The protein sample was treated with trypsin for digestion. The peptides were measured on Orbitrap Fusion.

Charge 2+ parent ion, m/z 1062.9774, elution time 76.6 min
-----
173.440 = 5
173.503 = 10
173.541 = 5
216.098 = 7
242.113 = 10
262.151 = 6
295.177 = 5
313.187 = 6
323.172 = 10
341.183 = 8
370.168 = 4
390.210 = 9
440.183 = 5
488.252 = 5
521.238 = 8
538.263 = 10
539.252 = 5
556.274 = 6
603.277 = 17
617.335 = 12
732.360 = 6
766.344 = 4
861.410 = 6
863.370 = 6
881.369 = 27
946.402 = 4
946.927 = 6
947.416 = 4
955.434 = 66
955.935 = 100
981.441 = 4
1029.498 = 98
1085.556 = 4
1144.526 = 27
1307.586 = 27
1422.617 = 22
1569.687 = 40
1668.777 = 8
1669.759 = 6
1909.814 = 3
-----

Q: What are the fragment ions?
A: 216.098 [b_2], 242.113 [internal PGS], 262.151 [y_2], 341.183 [internal PGSV], 370.168 [b_4], 390.210 [y_3], 440.183 [b_5-NH3], 488.252 [internal PGSVF], 538.263 [b_6-H2O], 539.252 [b_6-NH3], 556.274 [b_6], 603.277 [internal PGSVFD], 617.335 [y_5], 732.360 [y_6], 861.410 [y_7], 946.927 [y_17-NH3^2], 955.434 [y_17^2], 955.935 [y_17^2 isotope], 981.441 [b_9], 1029.498 [y_9], 1144.526 [y_10], 1307.586 [y_11], 1422.617 [y_12], 1569.687 [y_13]

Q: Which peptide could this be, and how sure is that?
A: TNPGSVFDYDPAEDNIQSR [99%]

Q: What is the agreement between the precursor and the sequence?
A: That is an error of +0.3 ppm, since the calculated m/z is 1062.9771.

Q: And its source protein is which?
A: Nebulin isoform 3 (A0A481BBQ7), residues 6538 to 6556; number of other genes with the same peptide: 74.